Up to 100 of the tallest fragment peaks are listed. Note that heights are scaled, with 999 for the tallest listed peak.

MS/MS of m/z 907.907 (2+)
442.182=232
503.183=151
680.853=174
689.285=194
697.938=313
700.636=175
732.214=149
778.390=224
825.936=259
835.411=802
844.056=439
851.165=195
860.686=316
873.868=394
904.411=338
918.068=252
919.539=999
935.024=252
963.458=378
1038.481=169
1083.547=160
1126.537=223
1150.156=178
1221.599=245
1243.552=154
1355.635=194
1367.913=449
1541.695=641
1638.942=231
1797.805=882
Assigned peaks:
- 442.18: b3-H2O
- 778.39: y6
- 835.41: y7
- 963.46: y8
- 1126.54: y9
- 1541.70: y12
Top candidate: WSWNDYQGGTC(pam)WLK, 0.35

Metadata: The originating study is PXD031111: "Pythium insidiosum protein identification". Species of origin: Pythium sp. PV So7. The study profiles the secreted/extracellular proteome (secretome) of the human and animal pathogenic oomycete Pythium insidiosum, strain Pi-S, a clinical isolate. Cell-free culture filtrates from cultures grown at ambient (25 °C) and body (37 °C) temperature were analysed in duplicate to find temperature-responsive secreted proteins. Conditions of this sample: strain: Pi-S; material: cell-free culture filtrate; medium: Sabouraud dextrose broth; time: 7 days; treatment: 25 °C (ambient temperature). The proteins were cleaved with trypsin. MS used: Bruker Daltonics micrOTOF series.